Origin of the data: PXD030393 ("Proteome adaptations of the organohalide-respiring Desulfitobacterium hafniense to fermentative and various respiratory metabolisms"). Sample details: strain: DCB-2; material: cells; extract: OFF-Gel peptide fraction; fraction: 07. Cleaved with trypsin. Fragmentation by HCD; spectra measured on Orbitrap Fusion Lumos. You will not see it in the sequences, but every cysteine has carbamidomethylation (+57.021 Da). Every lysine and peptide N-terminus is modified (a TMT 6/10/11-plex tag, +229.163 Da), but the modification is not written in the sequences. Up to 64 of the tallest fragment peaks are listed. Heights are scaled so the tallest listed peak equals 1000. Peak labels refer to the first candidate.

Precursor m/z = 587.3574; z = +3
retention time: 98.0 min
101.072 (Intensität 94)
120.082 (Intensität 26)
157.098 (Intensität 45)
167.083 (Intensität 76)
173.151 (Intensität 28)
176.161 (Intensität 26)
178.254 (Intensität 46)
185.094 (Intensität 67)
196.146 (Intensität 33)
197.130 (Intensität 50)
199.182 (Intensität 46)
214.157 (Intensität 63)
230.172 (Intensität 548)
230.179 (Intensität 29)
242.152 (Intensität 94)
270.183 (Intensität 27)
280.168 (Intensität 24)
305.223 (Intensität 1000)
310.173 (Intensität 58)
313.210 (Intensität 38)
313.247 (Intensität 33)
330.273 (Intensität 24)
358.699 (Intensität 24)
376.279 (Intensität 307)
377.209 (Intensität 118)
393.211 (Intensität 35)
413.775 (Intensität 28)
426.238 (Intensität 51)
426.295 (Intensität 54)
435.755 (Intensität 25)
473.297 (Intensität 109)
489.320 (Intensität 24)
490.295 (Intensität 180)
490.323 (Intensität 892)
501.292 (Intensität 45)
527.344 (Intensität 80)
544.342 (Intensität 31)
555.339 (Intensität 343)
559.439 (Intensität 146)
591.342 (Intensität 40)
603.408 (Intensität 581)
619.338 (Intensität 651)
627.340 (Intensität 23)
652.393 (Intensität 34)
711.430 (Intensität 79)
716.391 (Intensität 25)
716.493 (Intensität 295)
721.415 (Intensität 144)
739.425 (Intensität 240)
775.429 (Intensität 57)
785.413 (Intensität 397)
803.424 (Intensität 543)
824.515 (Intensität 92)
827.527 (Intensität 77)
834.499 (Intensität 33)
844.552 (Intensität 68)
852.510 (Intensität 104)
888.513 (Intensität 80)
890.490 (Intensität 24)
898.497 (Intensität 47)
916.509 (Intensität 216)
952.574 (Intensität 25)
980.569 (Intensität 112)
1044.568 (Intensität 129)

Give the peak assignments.
y1+ 376.279, y2+ 490.323, y3+ 603.408, y4+ 716.493, y5+ 844.552, b1+ 377.209, b2+ 490.295, b3+ 619.338, b4+ 716.391, b5+ 803.424, b6+ 916.509, b7+ 1044.568, y2-NH3+ 473.297, y5-NH3+ 827.527, b2-CH4SO+ 426.295, b3-CH4SO+ 555.339, b4-CH4SO+ 652.393, b5-CH4SO+ 739.425, b5-H2O+ 785.413, b6-CH4SO+ 852.510, b6-H2O+ 898.497, b7-CH4SO+ 980.569, a3+ 591.342, a5+ 775.429, a6+ 888.513, PS-CO internal 157.098, PS-H2O internal 167.083, PS internal 185.094, IQ-CO internal 214.157, IQ internal 242.152, PSIQ internal 426.238, immonium Q 101.072, intact tag 230.172

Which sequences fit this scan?
M(+15.99)LEPSIQLLNK - 0.99

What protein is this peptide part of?
Ketose-bisphosphate aldolase (Dhaf_2625, B8FVE2), residues 1 to 11.

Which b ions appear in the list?
b1, b2, b3, b4, b5, b6 and b7.

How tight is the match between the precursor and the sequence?
The calculated value is m/z 587.3513, and the resulting error is +10.5 ppm.

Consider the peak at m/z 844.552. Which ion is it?
Peak at m/z 844.552, assigned y5+: the last 5 residues (QLLNK), charge 1+.